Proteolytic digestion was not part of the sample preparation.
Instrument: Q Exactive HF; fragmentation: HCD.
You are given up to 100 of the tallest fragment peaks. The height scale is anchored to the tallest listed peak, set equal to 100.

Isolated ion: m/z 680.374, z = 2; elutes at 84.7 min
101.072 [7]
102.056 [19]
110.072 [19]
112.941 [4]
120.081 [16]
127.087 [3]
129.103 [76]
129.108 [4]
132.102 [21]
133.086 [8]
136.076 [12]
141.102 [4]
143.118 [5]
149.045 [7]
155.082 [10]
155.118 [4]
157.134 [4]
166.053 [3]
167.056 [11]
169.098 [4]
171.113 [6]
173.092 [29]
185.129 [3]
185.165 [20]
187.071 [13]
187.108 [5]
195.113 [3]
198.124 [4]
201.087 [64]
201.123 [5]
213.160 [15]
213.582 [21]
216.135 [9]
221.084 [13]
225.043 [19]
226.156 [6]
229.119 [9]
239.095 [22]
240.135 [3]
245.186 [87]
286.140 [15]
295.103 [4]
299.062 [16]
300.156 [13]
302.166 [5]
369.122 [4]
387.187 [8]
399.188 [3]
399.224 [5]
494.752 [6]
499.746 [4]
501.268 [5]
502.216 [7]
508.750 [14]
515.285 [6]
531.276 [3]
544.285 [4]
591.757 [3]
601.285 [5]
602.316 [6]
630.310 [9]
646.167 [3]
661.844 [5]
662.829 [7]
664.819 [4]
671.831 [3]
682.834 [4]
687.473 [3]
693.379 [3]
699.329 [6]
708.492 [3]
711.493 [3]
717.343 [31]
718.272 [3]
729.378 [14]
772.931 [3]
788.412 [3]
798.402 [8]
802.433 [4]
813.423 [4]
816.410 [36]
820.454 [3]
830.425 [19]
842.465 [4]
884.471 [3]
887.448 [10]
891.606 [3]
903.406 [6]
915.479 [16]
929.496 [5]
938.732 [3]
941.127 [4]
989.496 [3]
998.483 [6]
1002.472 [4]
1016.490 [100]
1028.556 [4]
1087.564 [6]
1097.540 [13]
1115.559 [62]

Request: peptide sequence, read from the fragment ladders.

Precursor (2+) at m/z 680.374: neutral mass 1358.733 Da.

From a start of one proton (1.007), the b ions read from the N-terminal end:
b2 201.087: +200.080 = a gap that may be A + E, or C + P (this step gives no order)
b3 300.156: +99.069 = V
b4 387.187: +87.031 = S
b5 515.285: +128.098 = K
b6 602.316: +87.031 = S
b7 717.343: +115.027 = D
b8 830.425: +113.082 = L/I
b9 887.448: +57.023 = G
b10 1016.490: +129.042 = E
b11 1115.559: +99.069 = V
Step from the last b ion to MH+ less water: 226.17 = a mass that would fit L/I + L/I

From these steps alone: [200.080]VSKSDLGEV[226.17]. L = Leu or Ile.

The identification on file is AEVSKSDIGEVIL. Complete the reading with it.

Gap 200.080 -> AE (200.080)
Gap 226.17 -> IL (226.168)
Total: 1358.729 Da calculated, 1358.733 Da from the precursor.

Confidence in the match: 0.99
Explained peaks:
- Imm-E, 102.06
- y1, 132.10
- int(IG-CO), 143.12
- int(VS-H2O), 169.10
- int(IG), 171.11
- a2, 173.09
- int(VI-CO), 185.17
- int(GE), 187.07
- int(VS), 187.11
- int(SK-H2O), 198.12
- b2, 201.09
- int(EV-CO), 201.12
- int(VI), 213.16
- int(SK), 216.14
- int(EV), 229.12
- y2, 245.19
- int(DIG), 286.14
- b3, 300.16
- b4, 387.19
- int(IGEV), 399.22
- b10-H2O++, 499.75
- b10++, 508.75
- b5, 515.29
- b6, 602.32
- b7-H2O, 699.33
- b7, 717.34
- a8, 802.43
- b8, 830.43
- b9, 887.45
- b10-H2O, 998.48
- b10, 1016.49
- a11, 1087.56
- b11-H2O, 1097.54
- b11, 1115.56